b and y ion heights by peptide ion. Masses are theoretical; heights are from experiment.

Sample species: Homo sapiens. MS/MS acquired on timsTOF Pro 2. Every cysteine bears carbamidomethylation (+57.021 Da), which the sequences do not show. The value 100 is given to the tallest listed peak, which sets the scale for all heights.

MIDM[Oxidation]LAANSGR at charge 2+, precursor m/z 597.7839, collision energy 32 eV
(504.2525, 67) (y5+)
(507.1942, 61) (b4+)
(575.2896, 59) (y6+)
(620.2783, 100) (b5+)
(688.3737, 44) (y7+)
(950.4360, 34) (y9+)
(1063.5200, 73) (y10+)

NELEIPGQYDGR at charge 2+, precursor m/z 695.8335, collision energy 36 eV
(232.1404, 9) (y2+)
(244.0928, 14) (b2+)
(347.1674, 11) (y3+)
(357.1768, 32) (b3+)
(486.2195, 36) (b4+)
(599.3035, 11) (b5+)
(695.3107, 10) (y6+)
(696.3563, 5) (b6+)
(792.3635, 100) (y7+)
(881.4363, 6) (b8+)
(905.4476, 22) (y8+)
(1034.4901, 13) (y9+)
(1147.5742, 15) (y10+)
(1216.5481, 10) (b11+)

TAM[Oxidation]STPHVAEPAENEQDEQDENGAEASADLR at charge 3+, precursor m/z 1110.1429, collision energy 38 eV
(474.2671, 34) (y4+)
(632.3362, 100) (y6+)
(761.3788, 94) (y7+)
(832.4159, 62) (y8+)
(889.4374, 43) (y9+)
(912.4244, 45) (b9+)
(977.4102, 42) (b18++)
(1144.4810, 55) (y21++)
(1220.4957, 85) (b22++)
(1247.5498, 53) (y12+)
(1284.5250, 98) (b24++)
(1338.5995, 42) (b13+)
(1521.1129, 56) (b29++)

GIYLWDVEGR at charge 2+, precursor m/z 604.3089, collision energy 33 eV
(334.1761, 26) (b3+)
(447.2602, 33) (b4+)
(460.2514, 51) (y4+)
(575.2784, 57) (y5+)
(633.3395, 28) (b5+)
(761.3577, 100) (y6+)
(847.4349, 13) (b7+)
(874.4418, 48) (y7+)
(1037.5051, 25) (y8+)

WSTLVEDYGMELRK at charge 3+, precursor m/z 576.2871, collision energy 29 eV
(416.2980, 55) (y3+)
(448.7366, 93) (y7++)
(570.7713, 100) (y9++)
(620.3055, 9) (y10++)
(676.3810, 40) (y5+)
(727.3714, 30) (y12++)
(733.4025, 41) (y6+)
(770.8875, 65) (y13++)
(896.4658, 28) (y7+)
(1140.5354, 43) (y9+)

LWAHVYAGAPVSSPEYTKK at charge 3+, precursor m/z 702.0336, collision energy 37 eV
(275.2078, 97) (y2+)
(376.2554, 31) (y3+)
(383.2107, 100) (y6++)
(485.2507, 51) (b9++)
(508.2667, 41) (b4+)
(519.7769, 59) (y9++)
(533.7771, 67) (b10++)
(568.3033, 75) (y10++)
(607.3351, 54) (b5+)
(670.3433, 18) (b13++)
(749.3828, 75) (y14++)
(765.4141, 43) (y6+)
(770.3984, 38) (b6+)
(798.9171, 43) (y15++)
(841.4355, 34) (b7+)
(852.4462, 25) (y7+)
(867.4465, 69) (y16++)
(898.4570, 34) (b8+)
(902.9650, 36) (y17++)
(939.4782, 68) (y8+)
(969.4941, 31) (b9+)
(1038.5466, 67) (y9+)
(1135.5994, 58) (y10+)
(1165.6152, 30) (b11+)

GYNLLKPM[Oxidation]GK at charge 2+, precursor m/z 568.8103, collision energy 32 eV
(335.1350, 45) (b3+)
(448.2191, 32) (b4+)
(448.2224, 60) (y4+)
(561.3031, 44) (b5+)
(576.3174, 50) (y5+)
(689.3981, 75) (b6+)
(689.4015, 100) (y6+)
(802.4855, 36) (y7+)
(916.5284, 38) (y8+)
(933.4863, 46) (b8+)

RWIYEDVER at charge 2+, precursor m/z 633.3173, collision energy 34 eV
(403.2299, 30) (y3+)
(518.2569, 56) (y4+)
(619.3351, 33) (b4+)
(863.4046, 71) (b6+)
(962.4730, 100) (b7+)
(1091.5156, 30) (b8+)
(1109.5262, 4) (y8+)

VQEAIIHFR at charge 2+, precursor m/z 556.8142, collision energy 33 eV
(322.1874, 34) (y2+)
(357.1768, 31) (b3+)
(428.2140, 40) (b4+)
(459.2463, 44) (y3+)
(572.3303, 27) (y4+)
(685.4144, 41) (y5+)
(756.4515, 100) (y6+)
(885.4941, 38) (y7+)
(938.5094, 27) (b8+)
(1013.5527, 25) (y8+)

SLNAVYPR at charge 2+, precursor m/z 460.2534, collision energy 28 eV
(435.2350, 68) (y3+)
(534.3035, 54) (y4+)
(605.3406, 60) (y5+)
(719.3835, 100) (y6+)
(745.3879, 95) (b7+)